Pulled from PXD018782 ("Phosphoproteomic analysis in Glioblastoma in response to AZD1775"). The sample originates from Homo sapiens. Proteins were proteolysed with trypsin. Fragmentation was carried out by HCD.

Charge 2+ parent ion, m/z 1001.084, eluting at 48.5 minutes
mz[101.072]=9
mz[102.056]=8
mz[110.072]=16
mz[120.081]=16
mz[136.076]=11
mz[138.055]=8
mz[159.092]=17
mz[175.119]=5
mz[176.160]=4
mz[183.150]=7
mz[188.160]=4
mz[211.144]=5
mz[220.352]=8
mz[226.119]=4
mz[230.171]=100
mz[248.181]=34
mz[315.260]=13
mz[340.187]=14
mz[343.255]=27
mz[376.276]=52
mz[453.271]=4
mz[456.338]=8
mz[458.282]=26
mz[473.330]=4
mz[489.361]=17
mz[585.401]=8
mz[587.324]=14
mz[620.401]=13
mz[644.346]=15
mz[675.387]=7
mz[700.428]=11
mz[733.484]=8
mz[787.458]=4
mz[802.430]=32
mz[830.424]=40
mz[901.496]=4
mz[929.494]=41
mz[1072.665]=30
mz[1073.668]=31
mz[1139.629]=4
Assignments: 376.276 is y1; 489.361 is y2; 620.401 is y3; 733.484 is y4; 1072.665 is y7; 343.255 is b1; 458.282 is b2; 587.324 is b3; 644.346 is b4; 830.424 is b5; 929.494 is b6; 1139.629 is b8; 315.260 is a1; 802.430 is a5; 901.496 is a6; 183.150 is int(PL-CO); 211.144 is int(PL); 340.187 is int(PLE); 453.271 is int(PLEI); 102.056 is immonium E; 159.092 is immonium W; 230.171 is tag ion; 1073.668 is y7 M+1
Putative peptide: [TMT6plex]-LDEGWVPLEIMIK[TMT6plex] 0.99
Formula: C88[13C]8H155N17[15N]2O24S
Monoisotopic mass: 2000.1422 Da
Bonds covered: 11 of 12
Protein match: Lupus La protein (SSB, P05455)
Species: Homo sapiens
Order not fixed by the main ion series: P7-L8